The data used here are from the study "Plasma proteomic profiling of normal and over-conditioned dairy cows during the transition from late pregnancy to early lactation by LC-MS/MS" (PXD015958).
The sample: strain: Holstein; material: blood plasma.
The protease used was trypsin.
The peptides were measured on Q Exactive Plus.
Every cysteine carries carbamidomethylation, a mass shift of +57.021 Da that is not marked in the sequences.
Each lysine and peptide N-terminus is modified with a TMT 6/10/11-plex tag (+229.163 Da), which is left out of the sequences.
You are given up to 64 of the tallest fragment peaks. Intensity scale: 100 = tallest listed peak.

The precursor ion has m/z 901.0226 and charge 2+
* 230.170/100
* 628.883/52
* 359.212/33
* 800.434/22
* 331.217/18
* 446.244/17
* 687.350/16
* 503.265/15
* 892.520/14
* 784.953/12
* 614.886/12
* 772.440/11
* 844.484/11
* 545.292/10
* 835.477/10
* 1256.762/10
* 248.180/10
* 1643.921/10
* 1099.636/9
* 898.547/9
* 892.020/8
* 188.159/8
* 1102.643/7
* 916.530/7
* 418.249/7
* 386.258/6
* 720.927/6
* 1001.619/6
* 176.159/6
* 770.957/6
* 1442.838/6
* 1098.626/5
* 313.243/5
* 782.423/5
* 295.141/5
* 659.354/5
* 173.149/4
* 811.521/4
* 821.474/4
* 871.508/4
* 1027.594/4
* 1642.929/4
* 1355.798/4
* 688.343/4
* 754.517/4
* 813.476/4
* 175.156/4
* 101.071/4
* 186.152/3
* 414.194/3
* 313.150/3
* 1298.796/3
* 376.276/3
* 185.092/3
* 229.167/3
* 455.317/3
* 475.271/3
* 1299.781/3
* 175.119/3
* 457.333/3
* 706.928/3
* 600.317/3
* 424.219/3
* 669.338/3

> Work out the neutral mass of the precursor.
The expression (m/z − 1.00728) × 2 evaluates to 1800.031 Da.

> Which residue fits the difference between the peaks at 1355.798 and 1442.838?
Delta = 87.040; match: serine (S) (residue mass 87.032).

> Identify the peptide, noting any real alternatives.
ESGPSLVKPSQTL
Confidence: firm, 99%
Other possibilities: nothing close

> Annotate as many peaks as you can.
ion	m/z
immonium Q	101.071
PS internal	185.092
intact tag	230.170
PSQ-H2O internal	295.141
PSQ internal	313.150
a1	331.217
b1	359.212
a2	418.249
b2	446.244
KP internal	455.317
VK internal	457.333
a3	475.271
b3	503.265
y5	545.292
b4	600.317
b8++	628.883
a5	659.354
b5-H2O	669.338
b5	687.350
b10++	720.927
a6	772.440
b6-H2O	782.423
b11++	784.953
b6	800.434
b12++	835.477
precursor-H2O++	892.020
precursor-NH3++	892.520
y7	1001.619
b8	1256.762
y10	1298.796
y11	1355.798
y12	1442.838

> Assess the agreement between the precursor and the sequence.
That is an error of -5.1 ppm, since the calculated m/z is 901.0272.